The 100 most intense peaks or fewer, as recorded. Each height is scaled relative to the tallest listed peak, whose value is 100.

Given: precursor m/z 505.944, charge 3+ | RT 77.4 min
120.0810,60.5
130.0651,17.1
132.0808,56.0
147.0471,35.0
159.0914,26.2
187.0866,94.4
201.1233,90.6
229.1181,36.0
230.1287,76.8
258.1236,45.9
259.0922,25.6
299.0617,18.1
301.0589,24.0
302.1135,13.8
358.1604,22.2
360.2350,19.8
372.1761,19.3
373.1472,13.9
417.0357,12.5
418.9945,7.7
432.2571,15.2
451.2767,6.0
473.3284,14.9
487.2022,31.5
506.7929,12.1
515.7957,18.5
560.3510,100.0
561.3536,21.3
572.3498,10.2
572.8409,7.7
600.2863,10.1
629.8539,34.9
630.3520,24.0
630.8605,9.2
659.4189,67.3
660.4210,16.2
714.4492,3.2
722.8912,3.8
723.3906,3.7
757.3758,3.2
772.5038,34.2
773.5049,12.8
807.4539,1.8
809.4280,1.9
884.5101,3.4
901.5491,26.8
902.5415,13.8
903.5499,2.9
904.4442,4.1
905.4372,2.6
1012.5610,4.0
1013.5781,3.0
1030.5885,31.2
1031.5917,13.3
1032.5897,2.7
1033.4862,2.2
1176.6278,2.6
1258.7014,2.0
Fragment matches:
* 360.2350 = y3 +GRK
* 560.3510 = y5 +SL
* 659.4189 = y6 +V
* 772.5038 = y7 +L
* 901.5491 = y8 +E
* 451.2767 = y8^2
* 1030.5885 = y9 +E
* 515.7957 = y9^2
* 1258.7014 = y11 +DI
* 629.8539 = y11^2
* 722.8912 = y12^2 +W
* 258.1236 = b2 +AW
* 373.1472 = b3 +D
* 230.1287 = a2
* 201.1233 = int SL
* 229.1181 = int DI
* 259.0922 = int EE
* 302.1135 = int WD
* 358.1604 = int DIE
* 372.1761 = int IEE
* 487.2022 = int DIEE
* 159.0914 = immonium W
* 561.3536 = y5 iso1
* 630.3520 = y11^2 iso1
* 660.4210 = y6 iso1
* 723.3906 = y12^2 iso1
* 773.5049 = y7 iso1
* 1031.5917 = y9 iso1
* 1032.5897 = y9 iso2
Top candidate: AWDIEELVSLGRK, probability 0.99
PTMs: none
Calculated mass: 1514.8093 Da
Bonds covered: 9 of 12
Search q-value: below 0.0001
Measured neutral mass: 1514.810 Da
Order not shown by the fragments: S9-L10, G11-K13

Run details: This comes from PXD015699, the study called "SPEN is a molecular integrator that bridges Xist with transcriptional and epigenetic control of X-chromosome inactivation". Taxon: Mus musculus. Experimental condition: material: nuclear extract; extract: GFP-trap immunoprecipitate. The protein sample was treated with trypsin for digestion. Tandem mass spectra were obtained on Q Exactive HF-X by means of HCD fragmentation.